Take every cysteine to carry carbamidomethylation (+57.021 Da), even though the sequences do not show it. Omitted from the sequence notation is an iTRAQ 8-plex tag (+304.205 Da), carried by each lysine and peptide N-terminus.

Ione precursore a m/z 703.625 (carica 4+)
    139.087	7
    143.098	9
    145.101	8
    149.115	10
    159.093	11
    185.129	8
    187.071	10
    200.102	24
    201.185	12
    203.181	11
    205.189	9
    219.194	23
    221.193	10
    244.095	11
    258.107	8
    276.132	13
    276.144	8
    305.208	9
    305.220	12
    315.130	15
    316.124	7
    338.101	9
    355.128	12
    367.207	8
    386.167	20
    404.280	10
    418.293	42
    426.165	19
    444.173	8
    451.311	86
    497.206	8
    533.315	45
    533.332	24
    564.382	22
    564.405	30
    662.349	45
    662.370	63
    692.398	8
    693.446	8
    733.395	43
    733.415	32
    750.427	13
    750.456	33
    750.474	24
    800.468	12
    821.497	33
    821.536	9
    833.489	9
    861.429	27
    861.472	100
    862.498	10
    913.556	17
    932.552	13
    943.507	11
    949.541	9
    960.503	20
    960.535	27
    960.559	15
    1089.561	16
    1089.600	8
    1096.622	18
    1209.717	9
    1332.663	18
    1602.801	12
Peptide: IDEAQVEQDAQALFQAGELK
Posterior probability: 99%
Mods: only the fixed ones | Calculated monoisotopic mass: 2810.4912 Da | Bonds covered: 15 of 19 | Observed mass: 2810.471 Da | Order not fixed by the main ion series: Q8-D9, A10-A12, F14-Q15
Annotation: y1 +K = 451.31 | y2 +L = 564.41 | y3 +E = 693.45 | y4 +G = 750.47 | y5 +A = 821.50 | y7 +FQ = 1096.62 | y8 +L = 1209.72 | b1 +I = 418.29 | b2 +D = 533.33 | b3 +E = 662.37 | b4 +A = 733.40 | b5 +Q = 861.47 | b6 +V = 960.54 | b7 +E = 1089.56 | b9 +QD = 1332.66 | b12 +AQA = 1602.80 | y6-NH3 = 932.55 | b6-NH3 = 943.51 | int. AL = 185.13 | int. DA = 187.07 | int. AQ = 200.10 | int. QD = 244.10 | int. EQ = 258.11 | int. QDA = 315.13 | int. DAQA = 386.17 | int. DEAQ = 444.17

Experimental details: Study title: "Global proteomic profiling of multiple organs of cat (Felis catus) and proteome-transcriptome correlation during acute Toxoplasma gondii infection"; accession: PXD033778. The sample material stems from Felis catus. Sample details: time: 7 days post-infection. The peptides come from proteins digested with trypsin. Measured on TripleTOF 5600.